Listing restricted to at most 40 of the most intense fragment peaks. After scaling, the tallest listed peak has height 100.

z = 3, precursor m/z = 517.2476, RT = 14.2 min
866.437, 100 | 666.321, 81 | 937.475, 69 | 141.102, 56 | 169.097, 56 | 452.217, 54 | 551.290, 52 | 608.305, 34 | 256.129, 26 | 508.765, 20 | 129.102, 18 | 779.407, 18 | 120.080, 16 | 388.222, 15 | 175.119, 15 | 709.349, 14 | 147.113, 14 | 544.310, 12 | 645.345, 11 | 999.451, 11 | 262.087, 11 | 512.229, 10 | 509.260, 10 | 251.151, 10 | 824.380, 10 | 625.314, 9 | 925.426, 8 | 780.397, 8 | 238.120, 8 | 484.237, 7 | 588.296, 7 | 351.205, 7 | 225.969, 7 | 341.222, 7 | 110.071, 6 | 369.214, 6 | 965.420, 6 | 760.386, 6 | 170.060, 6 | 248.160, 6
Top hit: NM[Oxidation]LHITDTGVGM[Oxidation]TK
Confidence in the match: 0.99
Molecular formula: C63H108N18O23S2; Share of listed intensity explained: 36%; Backbone bonds with an ion: 11 of 13; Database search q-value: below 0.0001; From protein: Endoplasmin (hsp90b1, A0A2U9BVA6); Position in protein: 218-231; Protein's organism: Scophthalmus maximus; Neutral mass: 1548.721 Da; Residues the ladder does not order: N1-M2, G11-M12
Ions assigned:
m/z 110.07: immonium H
m/z 129.10: y1-H2O
m/z 147.11: y1
m/z 248.16: y2
m/z 262.09: b2
m/z 388.22: y4-CH4SO
m/z 452.22: y4
m/z 484.24: a4
m/z 512.23: b4
m/z 544.31: y6-CH4SO
m/z 551.29: y5
m/z 588.30: y11++
m/z 608.31: y6
m/z 625.31: b5
m/z 709.35: y7
m/z 760.39: y8-CH4SO
m/z 824.38: y8
m/z 925.43: y9
m/z 999.45: b9

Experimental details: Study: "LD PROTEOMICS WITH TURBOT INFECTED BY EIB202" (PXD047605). organism=Scophthalmus maximus. Recorded for this sample: material: liver lipid droplets; time: 48 hours post-injection; treatment: PBS injection (control). The sample was digested using trypsin. Acquisition details: instrument Q Exactive HF, fragmentation HCD.